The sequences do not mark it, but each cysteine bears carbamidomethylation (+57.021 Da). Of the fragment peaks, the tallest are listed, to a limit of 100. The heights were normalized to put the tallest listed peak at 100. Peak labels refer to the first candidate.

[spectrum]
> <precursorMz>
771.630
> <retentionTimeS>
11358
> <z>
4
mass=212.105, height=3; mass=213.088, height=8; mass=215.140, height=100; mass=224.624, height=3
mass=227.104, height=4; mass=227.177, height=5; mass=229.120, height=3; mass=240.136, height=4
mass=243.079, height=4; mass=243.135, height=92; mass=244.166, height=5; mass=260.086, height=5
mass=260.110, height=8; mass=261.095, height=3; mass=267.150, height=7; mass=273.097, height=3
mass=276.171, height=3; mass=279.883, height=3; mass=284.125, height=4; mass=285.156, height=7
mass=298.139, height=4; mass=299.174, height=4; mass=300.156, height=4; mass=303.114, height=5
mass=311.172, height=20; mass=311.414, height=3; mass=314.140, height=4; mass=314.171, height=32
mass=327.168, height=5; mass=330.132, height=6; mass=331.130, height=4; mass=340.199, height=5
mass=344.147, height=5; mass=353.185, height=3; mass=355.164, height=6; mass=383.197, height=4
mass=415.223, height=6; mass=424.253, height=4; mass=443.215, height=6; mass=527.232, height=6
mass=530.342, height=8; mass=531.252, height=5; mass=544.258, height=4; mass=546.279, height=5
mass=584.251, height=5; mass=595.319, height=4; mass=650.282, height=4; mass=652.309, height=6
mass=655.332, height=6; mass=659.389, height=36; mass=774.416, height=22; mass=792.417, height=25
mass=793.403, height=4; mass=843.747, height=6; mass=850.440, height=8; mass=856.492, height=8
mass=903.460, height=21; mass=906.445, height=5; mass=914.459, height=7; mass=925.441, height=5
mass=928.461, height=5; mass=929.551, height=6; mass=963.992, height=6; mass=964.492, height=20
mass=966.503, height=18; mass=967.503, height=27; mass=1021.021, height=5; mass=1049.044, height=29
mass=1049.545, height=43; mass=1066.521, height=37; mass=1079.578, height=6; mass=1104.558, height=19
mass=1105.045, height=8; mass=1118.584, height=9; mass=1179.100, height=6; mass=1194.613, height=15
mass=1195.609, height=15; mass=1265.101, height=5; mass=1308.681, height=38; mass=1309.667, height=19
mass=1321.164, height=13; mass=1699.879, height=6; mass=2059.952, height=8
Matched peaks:
* 215.14 = a2
* 229.12 = VE internal
* 243.14 = b2
* 276.17 = FK internal
* 285.16 = LGN internal
* 300.16 = ELG internal
* 303.11 = GNM internal
* 314.17 = b3
* 330.13 = EAE internal
* 344.15 = VED internal
* 415.22 = a4
* 443.22 = b4
* 530.34 = y4
* 595.32 = b6-H2O
* 659.39 = y5
* 774.42 = y6
* 792.42 = y12^2
* 903.46 = y7
* 914.46 = y14^2
* 963.99 = y15^2
* 1049.04 = y17^2
* 1049.55 = y17^2+i
* 1066.52 = y8
* 1104.56 = y18-H2O^2
* 1105.05 = y18-NH3^2
* 1179.10 = y19^2
* 1194.61 = y9
* 1195.61 = y9+i
* 1308.68 = y10
* 1321.16 = y22^2
Top hit: LEAELGNMQ[Deamidated]GLVEDFKNKYEDEINKR
Estimated probability: 45%
Other contenders: LEAELGN[Deamidated]MQGLVEDFKNKYEDEINKR 40%; LEAELGNMQGLVEDFKN[Deamidated]KYEDEINKR 10%
The doubt is over which residue is modified.
Source protein: Keratin, type II cytoskeletal 8 (KRT8, P05787)

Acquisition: Organism of origin: Homo sapiens. Conditions of this sample: material: colon mucosa biopsy (sigmoid); clinical group: ulcerative colitis (non-inflamed tissue); method: nanoLC C18, Q Exactive Plus, positive DDA, label-free. Enzyme: trypsin. For these spectra the fragmentation method was HCD.